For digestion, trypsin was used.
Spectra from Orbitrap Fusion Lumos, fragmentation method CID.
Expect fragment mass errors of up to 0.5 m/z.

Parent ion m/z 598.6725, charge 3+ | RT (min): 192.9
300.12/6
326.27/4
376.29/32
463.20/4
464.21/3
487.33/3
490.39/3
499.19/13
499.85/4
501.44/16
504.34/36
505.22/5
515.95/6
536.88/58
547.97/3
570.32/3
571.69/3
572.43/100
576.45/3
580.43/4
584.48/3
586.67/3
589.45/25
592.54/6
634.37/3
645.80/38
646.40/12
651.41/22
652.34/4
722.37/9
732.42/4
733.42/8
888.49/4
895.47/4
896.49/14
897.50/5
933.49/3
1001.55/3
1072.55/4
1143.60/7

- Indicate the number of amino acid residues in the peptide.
  Residue count: 12.

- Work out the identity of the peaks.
  - y1 +K[+229.1629], 376.29
- y2 +Q, 504.34
- y3 +F, 651.41
- y3 2+, 326.27
- y4 +A, 722.37
- b6, 888.49
- b7 +L, 1001.55
- b7 2+, 501.44
- b8 +A, 1072.55
- b8 2+, 536.88
- b9 +A, 1143.60
- b9 2+, 572.43
- b10 2+ +F, 645.80
- y2-NH3, 487.33
- y3-NH3, 634.37
- y2 isotope, 505.22
- y3 isotope, 652.34

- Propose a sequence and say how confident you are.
  [+229.1629]-DLSVDELAAFQK[+229.1629] [99%]